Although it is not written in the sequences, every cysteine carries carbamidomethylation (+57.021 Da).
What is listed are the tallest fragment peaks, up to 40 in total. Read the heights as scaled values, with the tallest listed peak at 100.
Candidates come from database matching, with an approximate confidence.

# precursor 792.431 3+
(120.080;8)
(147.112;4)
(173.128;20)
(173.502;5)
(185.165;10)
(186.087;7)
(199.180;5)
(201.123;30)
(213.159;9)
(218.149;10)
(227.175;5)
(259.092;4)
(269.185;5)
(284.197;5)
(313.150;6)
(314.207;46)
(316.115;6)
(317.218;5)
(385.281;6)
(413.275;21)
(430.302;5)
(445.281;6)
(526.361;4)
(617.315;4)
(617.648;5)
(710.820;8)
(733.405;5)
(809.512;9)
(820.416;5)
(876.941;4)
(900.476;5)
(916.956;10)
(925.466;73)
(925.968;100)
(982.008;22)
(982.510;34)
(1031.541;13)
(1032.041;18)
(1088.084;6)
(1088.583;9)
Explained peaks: y1 147.11, y2 218.15, y3 317.22, y4 430.30, y7 733.41, y17++ 876.94, y18++ 925.47, y19++ 982.01, y20++ 1031.54, y21++ 1088.08, b2 201.12, b3 314.21, b4 413.28, b5 526.36, y18-NH3++ 916.96, a2 173.13, a4 385.28, internal-LV-CO 185.17, internal-NA 186.09, internal-LL-CO 199.18, internal-LV 213.16, internal-LL 227.18, internal-LAV 284.20, internal-PNT 313.15, y18++ M+1 925.97, y19++ M+1 982.51, y20++ M+1 1032.04, y21++ M+1 1088.58
Candidate sequences: {"SLLVIPNTLAVNAAQDSTDLVAK + a sodium ion in place of a proton (+21.982 Da) (site open)": "40%"}
Precursor neutral mass: 2374.271 Da

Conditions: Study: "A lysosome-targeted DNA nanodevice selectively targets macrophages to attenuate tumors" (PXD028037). Biological source: Mus musculus. Enzyme: trypsin. Precursors were fragmented using HCD; instrument: Orbitrap Fusion Lumos.